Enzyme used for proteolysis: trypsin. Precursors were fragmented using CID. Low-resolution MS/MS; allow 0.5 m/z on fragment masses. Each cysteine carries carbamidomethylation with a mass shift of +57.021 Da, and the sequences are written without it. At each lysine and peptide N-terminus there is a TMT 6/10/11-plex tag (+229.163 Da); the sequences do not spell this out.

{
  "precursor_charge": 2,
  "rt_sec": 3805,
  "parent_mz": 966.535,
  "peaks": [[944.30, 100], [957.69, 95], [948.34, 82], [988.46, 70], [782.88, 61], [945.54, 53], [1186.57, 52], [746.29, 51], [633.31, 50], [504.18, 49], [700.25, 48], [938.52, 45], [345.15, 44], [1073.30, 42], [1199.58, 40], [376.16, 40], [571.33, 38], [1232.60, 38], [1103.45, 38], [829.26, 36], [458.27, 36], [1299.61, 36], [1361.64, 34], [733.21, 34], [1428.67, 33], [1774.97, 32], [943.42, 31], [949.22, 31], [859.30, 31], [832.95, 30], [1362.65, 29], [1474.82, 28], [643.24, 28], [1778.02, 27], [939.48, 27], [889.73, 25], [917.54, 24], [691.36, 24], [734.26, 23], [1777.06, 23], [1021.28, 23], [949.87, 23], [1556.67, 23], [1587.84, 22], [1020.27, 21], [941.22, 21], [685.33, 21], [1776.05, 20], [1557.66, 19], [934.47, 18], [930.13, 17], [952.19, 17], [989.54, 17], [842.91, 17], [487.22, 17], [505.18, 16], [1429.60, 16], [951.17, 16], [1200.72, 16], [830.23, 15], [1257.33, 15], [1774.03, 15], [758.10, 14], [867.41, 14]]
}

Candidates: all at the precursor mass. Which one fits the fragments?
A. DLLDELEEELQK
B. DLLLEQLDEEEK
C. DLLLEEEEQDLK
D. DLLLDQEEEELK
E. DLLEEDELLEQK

E fits best.

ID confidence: secure, 99%
Interpreted peaks: 376.16 -> y1 | 504.18 -> y2 | 633.31 -> y3 | 746.29 -> y4 | 859.30 -> y5 | 988.46 -> y6 | 1103.45 -> y7 | 1232.60 -> y8 | 1361.64 -> y9 | 1474.82 -> y10 | 1587.84 -> y11 | 345.15 -> b1 | 458.27 -> b2 | 571.33 -> b3 | 700.25 -> b4 | 829.26 -> b5 | 944.30 -> b6 | 1073.30 -> b7 | 1186.57 -> b8 | 1299.61 -> b9 | 1428.67 -> b10 | 1556.67 -> b11 | 487.22 -> y2-NH3 | 957.69 -> prec-H2O++ | 505.18 -> y2 M+1 | 830.23 -> b5 M+1 | 989.54 -> y6 M+1 | 1362.65 -> y9 M+1 | 1429.60 -> b10 M+1 | 1557.66 -> b11 M+1